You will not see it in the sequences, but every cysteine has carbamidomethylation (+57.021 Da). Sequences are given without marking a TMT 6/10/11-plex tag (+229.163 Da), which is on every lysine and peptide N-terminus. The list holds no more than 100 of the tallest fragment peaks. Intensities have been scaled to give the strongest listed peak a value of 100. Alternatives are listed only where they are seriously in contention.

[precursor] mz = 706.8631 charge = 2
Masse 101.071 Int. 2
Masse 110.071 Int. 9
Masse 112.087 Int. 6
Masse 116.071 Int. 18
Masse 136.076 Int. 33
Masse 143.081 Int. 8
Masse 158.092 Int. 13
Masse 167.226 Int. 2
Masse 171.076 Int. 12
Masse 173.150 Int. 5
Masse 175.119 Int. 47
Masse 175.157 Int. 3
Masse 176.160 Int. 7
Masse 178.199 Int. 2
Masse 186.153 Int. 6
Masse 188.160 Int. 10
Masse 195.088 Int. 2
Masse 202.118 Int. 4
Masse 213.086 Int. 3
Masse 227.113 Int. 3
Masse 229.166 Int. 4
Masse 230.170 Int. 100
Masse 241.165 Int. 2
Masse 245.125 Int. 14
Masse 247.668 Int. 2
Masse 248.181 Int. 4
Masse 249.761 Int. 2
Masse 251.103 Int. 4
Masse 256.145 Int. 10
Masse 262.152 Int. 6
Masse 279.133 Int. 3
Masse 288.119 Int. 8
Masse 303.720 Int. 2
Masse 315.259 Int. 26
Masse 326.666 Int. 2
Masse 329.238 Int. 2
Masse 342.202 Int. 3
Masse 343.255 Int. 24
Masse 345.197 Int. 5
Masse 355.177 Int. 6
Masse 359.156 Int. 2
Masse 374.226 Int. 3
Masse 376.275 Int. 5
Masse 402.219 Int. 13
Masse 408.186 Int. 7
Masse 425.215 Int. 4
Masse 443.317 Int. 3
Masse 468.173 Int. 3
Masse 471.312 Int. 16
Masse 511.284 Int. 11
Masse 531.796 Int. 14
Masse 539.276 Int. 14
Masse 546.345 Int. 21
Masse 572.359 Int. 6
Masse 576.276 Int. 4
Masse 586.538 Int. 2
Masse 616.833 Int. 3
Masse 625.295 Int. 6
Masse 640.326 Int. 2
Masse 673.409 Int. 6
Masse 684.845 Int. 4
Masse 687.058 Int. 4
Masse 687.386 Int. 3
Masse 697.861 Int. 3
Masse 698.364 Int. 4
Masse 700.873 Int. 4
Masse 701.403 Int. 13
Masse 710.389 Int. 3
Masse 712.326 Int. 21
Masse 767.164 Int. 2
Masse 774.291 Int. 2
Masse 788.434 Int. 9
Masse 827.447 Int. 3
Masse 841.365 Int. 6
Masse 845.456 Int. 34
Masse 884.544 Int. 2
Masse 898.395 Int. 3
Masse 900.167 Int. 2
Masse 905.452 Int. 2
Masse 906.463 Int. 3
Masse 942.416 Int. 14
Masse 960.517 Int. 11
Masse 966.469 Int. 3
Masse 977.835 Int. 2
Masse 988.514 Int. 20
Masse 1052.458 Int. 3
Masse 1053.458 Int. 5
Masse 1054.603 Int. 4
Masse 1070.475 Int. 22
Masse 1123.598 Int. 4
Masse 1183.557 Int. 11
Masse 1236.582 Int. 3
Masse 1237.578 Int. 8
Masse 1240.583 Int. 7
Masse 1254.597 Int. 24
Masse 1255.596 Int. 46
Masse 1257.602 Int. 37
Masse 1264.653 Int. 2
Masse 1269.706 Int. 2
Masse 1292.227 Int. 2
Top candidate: LQTESGE(+14.02)YSR
Estimated confidence: 90%
Mods: methylation on E7 | Chemical formula: C57[13C]4H98N15[15N]O22 | Precursor mass error: -2.1 ppm | Matched intensity: 54% | Bond coverage: 9 of 9 | From protein: Myosin-1 (Myh1, Q5SX40) | Protein's organism: Mus musculus | Measured neutral mass: 1411.712 Da
Fragment annotation: y1 (175.12); y2 (262.15); y3 (425.22); y5 (625.30); y6 (712.33); y7 (841.37); y8 (942.42); y9 (1070.48); b1 (343.26); b2 (471.31); b3 (572.36); b4 (701.40); b5 (788.43); b6 (845.46); b7 (988.51); y1-17 (158.09); y2-17 (245.13); y3-17 (408.19); y9-18 (1052.46); y9-17 (1053.46); b6-18 (827.45); a1 (315.26); a2 (443.32); a4 (673.41); a7 (960.52); precursor-18^2 (697.86); internal-SGE(+14.02) (288.12); internal-QTE (359.16); imm Q (101.07); imm R-17 (112.09); imm Y (136.08); tag ion (230.17); precursor-18^2 iso1 (698.36)

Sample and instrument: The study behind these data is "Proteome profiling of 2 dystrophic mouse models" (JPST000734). The sample was sourced from Mus musculus. Sample conditions: strain: C57BL/6 background; material: tibialis anterior muscle; health: mixed: healthy and Duchenne muscular dystrophy models; time: 16 weeks of age; multiplexed genotypes: wild type, mdx, mdx52 (3 mice each). Proteins were cut into peptides with trypsin. The measurements used Q Exactive as the mass spectrometer and HCD for fragmentation.